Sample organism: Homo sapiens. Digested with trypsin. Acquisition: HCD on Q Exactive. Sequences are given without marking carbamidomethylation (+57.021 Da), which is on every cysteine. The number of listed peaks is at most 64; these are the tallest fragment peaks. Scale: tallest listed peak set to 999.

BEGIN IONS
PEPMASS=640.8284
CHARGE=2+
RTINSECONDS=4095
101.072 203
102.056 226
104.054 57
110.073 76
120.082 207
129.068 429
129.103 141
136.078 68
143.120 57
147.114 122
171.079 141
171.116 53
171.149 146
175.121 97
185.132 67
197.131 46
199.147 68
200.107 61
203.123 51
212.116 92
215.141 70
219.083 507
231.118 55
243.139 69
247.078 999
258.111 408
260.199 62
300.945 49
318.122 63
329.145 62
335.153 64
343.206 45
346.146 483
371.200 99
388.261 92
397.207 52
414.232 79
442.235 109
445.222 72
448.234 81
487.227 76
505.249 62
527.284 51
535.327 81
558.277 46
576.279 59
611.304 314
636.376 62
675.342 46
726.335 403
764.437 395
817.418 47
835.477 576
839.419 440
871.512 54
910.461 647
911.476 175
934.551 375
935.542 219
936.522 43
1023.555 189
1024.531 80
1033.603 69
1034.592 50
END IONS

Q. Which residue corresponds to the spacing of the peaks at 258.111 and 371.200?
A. Delta = 113.089; match: leucine or isoleucine (L/I) (residue mass 113.084).

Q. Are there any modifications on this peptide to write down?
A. No, nothing to report.

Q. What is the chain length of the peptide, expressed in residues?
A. Length: 11 residues.

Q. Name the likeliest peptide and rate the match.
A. GAELALDYLCR
Estimated confidence: almost certain

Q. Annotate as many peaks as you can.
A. a2+ (101.072) | Imm-E (102.056) | b2+ (129.068) | Imm-Y (136.078) | y1+ (175.121) | b3+ (258.111) | y2-NH3+ (318.122) | y2+ (335.153) | b4+ (371.200) | b5+ (442.235) | y3+ (448.234) | y4+ (611.304) | y5+ (726.335) | y6+ (839.419) | y7+ (910.461) | y8+ (1023.555)

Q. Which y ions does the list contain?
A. y1, y2, y3, y4, y5, y6, y7 and y8.